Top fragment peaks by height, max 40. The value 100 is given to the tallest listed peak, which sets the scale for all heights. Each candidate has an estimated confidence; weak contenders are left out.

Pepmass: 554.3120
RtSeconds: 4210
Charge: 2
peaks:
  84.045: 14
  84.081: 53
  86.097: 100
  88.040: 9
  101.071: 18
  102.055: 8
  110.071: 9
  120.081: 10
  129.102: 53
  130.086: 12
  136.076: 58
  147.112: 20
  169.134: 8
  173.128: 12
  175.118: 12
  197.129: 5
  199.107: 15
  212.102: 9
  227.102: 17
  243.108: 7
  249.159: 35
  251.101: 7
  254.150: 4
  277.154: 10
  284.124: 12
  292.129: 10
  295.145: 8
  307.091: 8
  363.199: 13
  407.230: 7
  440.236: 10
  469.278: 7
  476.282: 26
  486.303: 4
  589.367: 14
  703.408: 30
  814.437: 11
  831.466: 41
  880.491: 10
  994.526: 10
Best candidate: IYQNIITSR
Confidence: near certain
Close rivals: none found
Modifications: none | Formula: C49H82N14O15 | Precursor mass error: +0.9 ppm | Intensity explained: 58% | Bond coverage: 7 of 8 | From protein: Ribosome assembly protein 1 (RIA1, P53893) | Protein positions: 305-313 | Protein's organism: Saccharomyces cerevisiae | Residues whose order the peaks leave open: T7-S8
Labelled peaks: 86.097 imm(L/I); 136.076 imm(Y); 831.466 y(7); 249.159 a(2); 703.408 y(6); 476.282 y(4); 101.071 imm(Q); 84.045 imm(Q-NH3); 589.367 y(5); 363.199 y(3); 175.118 y(1); 814.437 y(7)-NH3; 994.526 y(8); 277.154 b(2); 292.129 int YQ; 469.278 int QNII; 407.230 y(7)-H2O²⁺; 243.108 int QN

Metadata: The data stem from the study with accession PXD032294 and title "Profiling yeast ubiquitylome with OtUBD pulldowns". The origin of the sample is Saccharomyces cerevisiae. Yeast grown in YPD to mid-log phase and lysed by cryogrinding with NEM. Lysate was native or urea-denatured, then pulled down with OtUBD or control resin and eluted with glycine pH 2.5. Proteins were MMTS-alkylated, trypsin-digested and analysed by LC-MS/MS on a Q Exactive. Experimental condition: material: whole cell lysate, affinity pulldown eluate; medium: YPD; time: mid-exponential phase. Proteins were proteolysed with trypsin. Spectra were acquired on Q Exactive.